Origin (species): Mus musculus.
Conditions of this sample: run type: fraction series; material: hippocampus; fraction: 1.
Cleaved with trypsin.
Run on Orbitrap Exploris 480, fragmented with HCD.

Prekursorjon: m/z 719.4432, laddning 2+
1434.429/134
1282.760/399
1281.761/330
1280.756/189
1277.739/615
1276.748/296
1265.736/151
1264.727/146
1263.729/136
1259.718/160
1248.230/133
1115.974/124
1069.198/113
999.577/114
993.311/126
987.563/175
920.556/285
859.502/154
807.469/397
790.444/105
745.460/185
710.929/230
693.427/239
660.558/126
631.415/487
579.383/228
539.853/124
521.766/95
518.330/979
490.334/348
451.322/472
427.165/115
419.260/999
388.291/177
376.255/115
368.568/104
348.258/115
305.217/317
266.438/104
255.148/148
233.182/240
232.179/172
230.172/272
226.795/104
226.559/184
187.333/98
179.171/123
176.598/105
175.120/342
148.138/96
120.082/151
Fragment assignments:
451.322: y1
579.383: y2
693.427: y3
807.469: y4
920.556: y5
419.260: b1
518.330: b2
631.415: b3
745.460: b4
859.502: b5
987.563: b6
790.444: y4-NH3
490.334: a2
710.929: p-NH3^2
305.217: cleaved tag
Call: [+304.2071]-NVINNQK[+304.2071] (almost certain, 99%)
Theoretical neutral mass: 1436.8597 Da | Precursor mass error: +8.5 ppm | Share of listed intensity explained: 47% | Backbone bonds with an ion: 6 of 6 | Taxon: Mus musculus